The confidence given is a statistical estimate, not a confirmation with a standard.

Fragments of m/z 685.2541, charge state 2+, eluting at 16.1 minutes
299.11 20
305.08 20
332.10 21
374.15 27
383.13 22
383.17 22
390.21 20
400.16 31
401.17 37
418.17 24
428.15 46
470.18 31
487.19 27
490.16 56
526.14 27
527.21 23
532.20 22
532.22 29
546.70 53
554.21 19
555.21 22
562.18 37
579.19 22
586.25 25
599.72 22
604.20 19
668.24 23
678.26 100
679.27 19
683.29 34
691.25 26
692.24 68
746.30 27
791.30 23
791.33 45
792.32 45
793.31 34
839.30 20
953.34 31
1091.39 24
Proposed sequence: GC(cam)SLNC(cam)VDDSQD (likely)
Measured neutral mass: 1368.494 Da
Fragment assignments:
- y_5+, 579.19
- y_6+, 678.26
- b_4+, 418.17
- b_5+, 532.22
- b_6+, 692.24
- b_7+, 791.33
- b_4-H2O+, 400.16
- b_10-NH3+, 1091.39
- int. NC(cam)V, 374.15
- int. C(cam)VDD, 490.16
- b_7+ isotope, 792.32

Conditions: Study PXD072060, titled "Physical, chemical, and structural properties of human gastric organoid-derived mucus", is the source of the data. Organisms in this study: Homo sapiens and Sus scrofa domesticus. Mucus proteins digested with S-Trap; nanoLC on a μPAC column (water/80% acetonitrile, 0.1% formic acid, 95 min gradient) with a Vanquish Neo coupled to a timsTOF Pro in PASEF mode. The enzyme used for digestion was trypsin. Measurements were performed with Bruker Daltonics timsTOF series as the instrument.